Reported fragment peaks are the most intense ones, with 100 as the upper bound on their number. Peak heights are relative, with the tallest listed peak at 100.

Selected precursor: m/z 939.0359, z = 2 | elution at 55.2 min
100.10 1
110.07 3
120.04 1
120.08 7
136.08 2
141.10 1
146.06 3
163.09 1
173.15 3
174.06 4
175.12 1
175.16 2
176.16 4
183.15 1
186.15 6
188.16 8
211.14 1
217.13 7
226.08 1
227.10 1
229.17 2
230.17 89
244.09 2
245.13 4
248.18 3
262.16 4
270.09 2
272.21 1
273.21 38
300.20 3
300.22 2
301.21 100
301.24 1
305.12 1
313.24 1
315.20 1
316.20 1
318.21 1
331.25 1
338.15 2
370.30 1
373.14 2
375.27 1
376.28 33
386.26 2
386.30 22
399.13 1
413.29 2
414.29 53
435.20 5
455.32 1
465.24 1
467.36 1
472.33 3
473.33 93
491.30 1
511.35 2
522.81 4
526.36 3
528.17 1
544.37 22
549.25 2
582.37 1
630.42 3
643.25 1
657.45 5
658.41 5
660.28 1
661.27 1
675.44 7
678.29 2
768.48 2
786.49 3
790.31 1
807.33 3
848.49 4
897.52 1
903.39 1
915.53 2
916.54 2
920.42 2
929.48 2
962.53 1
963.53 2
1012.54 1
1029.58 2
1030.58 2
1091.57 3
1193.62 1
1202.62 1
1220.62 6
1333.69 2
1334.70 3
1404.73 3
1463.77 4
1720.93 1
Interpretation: [+229.1629]-ALPFW[+3.9949]NEEIAPK[+229.1629]
ID confidence: 90%
Mass error: +3.8 ppm
Share of listed intensity explained: 84%
Bonds covered: 11 of 11
Protein: Phosphoglycerate mutase 2 (Pgam2, O70250)
Residues: 163-174
Organism: Mus musculus
Precursor neutral mass: 1876.057 Da
Order not fixed by the main ion series: none
Fragment assignments:
  301.21 b1
  473.33 y2
  230.17 intact tag
  414.29 b2
  273.21 a1
  376.28 y1
  544.37 y3
  386.30 a2
  120.08 immonium F
  217.13 internal PF-CO
  1220.62 b8
  657.45 y4
  435.20 internal PFW[+3.9949]
  658.41 b4
  245.13 internal PF
  1463.77 y10
  848.49 b5
  1091.57 b7
  786.49 y5
  1404.73 b10
  807.33 internal PFW[+3.9949]NEE
  526.36 y3-H2O
  1334.70 b9 M+1
  630.42 a4
  549.25 internal PFW[+3.9949]N
  338.15 internal FW[+3.9949]
  678.29 internal PFW[+3.9949]NE
  1333.69 b9
  244.09 internal NE
  373.14 internal NEE
  768.48 y5-H2O
  511.35 b3
  1030.58 y7 M+1
  915.53 y6
  963.53 b6 M+1
  1029.58 y7
  455.32 y2-H2O
  962.53 b6
  183.15 internal LP-CO
  211.14 internal LP
  305.12 internal W[+3.9949]N
  226.08 internal NE-H2O
  897.52 y6-H2O

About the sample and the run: The biological material was derived from Mus musculus. Sample details: strain: C57BL/6 background; material: tibialis anterior muscle; health: mixed: healthy and Duchenne muscular dystrophy models; time: 16 weeks of age; multiplexed genotypes: wild type, mdx, mdx52 (3 mice each); fraction: IEF fraction 61. The proteins had been digested by trypsin. Note that the data were acquired on Q Exactive with HCD fragmentation.